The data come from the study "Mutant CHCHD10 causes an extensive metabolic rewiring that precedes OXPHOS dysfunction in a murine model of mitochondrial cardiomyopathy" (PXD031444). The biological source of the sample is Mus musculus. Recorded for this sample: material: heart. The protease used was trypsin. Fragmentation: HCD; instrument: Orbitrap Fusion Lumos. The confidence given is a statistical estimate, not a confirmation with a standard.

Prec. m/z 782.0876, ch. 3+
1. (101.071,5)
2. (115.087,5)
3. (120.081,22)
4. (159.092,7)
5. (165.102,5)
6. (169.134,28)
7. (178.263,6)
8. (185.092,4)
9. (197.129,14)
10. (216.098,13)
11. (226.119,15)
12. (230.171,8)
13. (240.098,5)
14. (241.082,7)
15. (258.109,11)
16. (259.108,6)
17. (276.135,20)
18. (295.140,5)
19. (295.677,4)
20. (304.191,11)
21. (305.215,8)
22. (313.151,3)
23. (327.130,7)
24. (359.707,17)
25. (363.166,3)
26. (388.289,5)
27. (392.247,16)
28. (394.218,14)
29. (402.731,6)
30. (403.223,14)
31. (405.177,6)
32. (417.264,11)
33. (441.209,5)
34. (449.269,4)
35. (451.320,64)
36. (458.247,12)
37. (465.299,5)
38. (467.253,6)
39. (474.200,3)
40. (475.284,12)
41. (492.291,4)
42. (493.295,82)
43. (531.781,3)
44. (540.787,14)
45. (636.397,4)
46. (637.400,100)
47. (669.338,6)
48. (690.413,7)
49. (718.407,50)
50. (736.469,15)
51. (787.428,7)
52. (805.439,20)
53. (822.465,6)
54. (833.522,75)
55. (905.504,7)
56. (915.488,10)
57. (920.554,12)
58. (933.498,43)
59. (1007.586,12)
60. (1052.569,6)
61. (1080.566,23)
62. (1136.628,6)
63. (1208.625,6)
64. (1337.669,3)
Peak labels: 451.32 is y1, 637.40 is y2, 736.47 is y3, 833.52 is y4, 417.26 is y4^2, 920.55 is y5, 1007.59 is y6, 1136.63 is y7, 392.25 is b1, 493.30 is b2, 718.41 is b4, 805.44 is b5, 933.50 is b6, 1080.57 is b7, 1208.63 is b8, 1337.67 is b9, 475.28 is b2-18, 787.43 is b5-18, 915.49 is b6-18, 465.30 is a2, 690.41 is a4, 905.50 is a6, 1052.57 is a7, 169.13 is int PV-28, 185.09 is int SP, 197.13 is int PV, 216.10 is int QS, 226.12 is int PQ, 240.10 is int QE-18, 258.11 is int QE, 276.14 is int QF, 295.14 is int PQS-18, 313.15 is int PQS, 363.17 is int SQF, 405.18 is int FQE, 441.21 is int PQSQ, 101.07 is Imm-Q, 120.08 is Imm-F, 159.09 is Imm-W, 305.22 is cleaved tag
Suggested sequence: [+304.2071]-STPQSQFQESSPVWK[+304.2071], probability 99%
Modifications: a TMTpro tag on the N-terminus and a TMTpro tag on K15
Mass error: +2.3 ppm
Matched intensity: 81%
Bond coverage: 13 of 14
Protein match: Methylmalonyl-CoA epimerase, mitochondrial (Mcee, Q9D1I5)
Location: 32-46
Taxon: Mus musculus
Peptide ends: one end was not made by the enzyme